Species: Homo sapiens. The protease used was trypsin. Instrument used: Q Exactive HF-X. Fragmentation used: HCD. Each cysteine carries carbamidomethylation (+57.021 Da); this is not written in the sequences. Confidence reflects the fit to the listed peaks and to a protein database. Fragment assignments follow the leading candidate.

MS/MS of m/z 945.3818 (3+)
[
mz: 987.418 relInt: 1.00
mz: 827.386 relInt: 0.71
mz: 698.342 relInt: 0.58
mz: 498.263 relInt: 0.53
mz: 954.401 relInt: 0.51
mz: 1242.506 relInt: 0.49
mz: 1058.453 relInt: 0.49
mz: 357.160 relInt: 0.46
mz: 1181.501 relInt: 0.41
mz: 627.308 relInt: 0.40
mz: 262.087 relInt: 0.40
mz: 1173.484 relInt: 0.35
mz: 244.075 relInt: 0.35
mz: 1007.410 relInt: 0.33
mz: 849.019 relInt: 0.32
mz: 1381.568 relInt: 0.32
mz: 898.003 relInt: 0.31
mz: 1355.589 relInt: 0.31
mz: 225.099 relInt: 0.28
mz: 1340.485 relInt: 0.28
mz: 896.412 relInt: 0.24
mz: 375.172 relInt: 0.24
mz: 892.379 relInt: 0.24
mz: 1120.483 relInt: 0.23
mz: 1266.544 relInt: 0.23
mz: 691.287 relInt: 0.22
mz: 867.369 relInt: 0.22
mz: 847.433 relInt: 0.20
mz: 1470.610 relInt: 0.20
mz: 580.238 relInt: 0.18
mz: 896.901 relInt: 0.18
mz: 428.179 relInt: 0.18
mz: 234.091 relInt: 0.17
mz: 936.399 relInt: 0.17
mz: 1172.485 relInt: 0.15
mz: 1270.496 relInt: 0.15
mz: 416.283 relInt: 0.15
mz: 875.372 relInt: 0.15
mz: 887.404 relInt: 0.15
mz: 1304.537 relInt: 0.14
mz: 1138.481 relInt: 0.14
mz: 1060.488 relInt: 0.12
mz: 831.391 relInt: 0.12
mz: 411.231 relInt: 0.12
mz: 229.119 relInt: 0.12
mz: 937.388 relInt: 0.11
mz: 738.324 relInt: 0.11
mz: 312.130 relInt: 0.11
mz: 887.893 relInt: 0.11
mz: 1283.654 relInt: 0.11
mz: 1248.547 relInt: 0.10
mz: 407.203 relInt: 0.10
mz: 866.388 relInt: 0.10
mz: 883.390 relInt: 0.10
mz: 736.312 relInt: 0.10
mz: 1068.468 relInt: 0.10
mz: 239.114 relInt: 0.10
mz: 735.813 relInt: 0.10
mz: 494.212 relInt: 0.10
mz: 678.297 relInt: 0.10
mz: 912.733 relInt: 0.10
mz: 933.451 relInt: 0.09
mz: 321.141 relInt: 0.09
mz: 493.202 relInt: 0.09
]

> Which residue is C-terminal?
R, arginine.

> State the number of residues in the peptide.
A total of 24 residues.

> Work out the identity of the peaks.
411.231 = y3 +TER(+6) | 498.263 = y4 +S | 627.308 = y5 +E | 698.342 = y6 +A | 827.386 = y7 +E | 987.418 = y8 +C | 494.212 = y8 2+ | 1058.453 = y9 +A | 1173.484 = y10 +D | 1340.485 = y11 +S(ph) | 262.087 = b2 +CT | 375.172 = b3 +L | 738.324 = b6 +PEH | 867.369 = b7 +E | 954.401 = b8 +S | 1138.481 = b10 +PS | 1266.544 = b11 +Q | 1381.568 = b12 +D | 691.287 = b12 2+ | 1242.506 = y11-H3PO4 | 1355.589 = y12-H3PO4 | 678.297 = y12-H3PO4 2+ | 1470.610 = y13-H3PO4 | 735.813 = y13-H3PO4 2+ | 1181.501 = y21-H3PO4 2+ | 244.075 = b2-H2O | 357.160 = b3-H2O | 936.399 = b8-H2O | 1120.483 = b10-H2O | 1248.547 = b11-H2O | 875.372 = b16-H3PO4 2+ | 234.091 = a2 | 912.733 = parent-H3PO4 3+ | 229.119 = int DI | 428.179 = int PSQD | 493.202 = int PEHE | 580.238 = int PEHES | 736.312 = y13-H3PO4 2+ 13C

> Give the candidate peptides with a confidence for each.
{"CTLPEHESPSQDIS(ph)DACEAESTER(+6)": "99%"}

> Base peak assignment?
m/z: 987.418 | Ion: y8 | Description: the last 8 residues (CEAESTER), charge 1+